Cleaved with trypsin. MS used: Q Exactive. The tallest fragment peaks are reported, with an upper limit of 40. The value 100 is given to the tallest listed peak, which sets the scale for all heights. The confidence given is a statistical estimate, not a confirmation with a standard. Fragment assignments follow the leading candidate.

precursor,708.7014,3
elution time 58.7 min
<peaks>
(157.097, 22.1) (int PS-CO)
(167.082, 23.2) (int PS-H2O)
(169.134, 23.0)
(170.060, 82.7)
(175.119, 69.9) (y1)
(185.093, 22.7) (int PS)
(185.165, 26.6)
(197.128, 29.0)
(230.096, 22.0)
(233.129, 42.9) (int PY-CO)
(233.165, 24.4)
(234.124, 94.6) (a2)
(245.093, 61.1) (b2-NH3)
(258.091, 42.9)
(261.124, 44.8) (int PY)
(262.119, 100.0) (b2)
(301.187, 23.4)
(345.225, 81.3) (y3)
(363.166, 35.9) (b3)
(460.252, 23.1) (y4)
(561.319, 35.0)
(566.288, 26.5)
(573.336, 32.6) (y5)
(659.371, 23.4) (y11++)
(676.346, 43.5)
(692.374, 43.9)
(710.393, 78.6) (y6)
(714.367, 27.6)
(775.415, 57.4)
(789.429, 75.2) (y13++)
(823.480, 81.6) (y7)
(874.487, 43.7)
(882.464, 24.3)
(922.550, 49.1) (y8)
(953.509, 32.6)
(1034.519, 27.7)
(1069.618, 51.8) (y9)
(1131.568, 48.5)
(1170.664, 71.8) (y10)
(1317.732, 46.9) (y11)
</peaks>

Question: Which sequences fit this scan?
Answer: NFTPSPYFTFVLHIDGLR, almost certain
Likely interfering peptide: VIMQDFTGVPC(cam)VVDLAAMR (3+, m/z 708.02): 561.319 = y5 | 676.346 = y6 | 775.415 = y7 | 874.487 = y8 | 1034.519 = y9 | 1131.568 = y10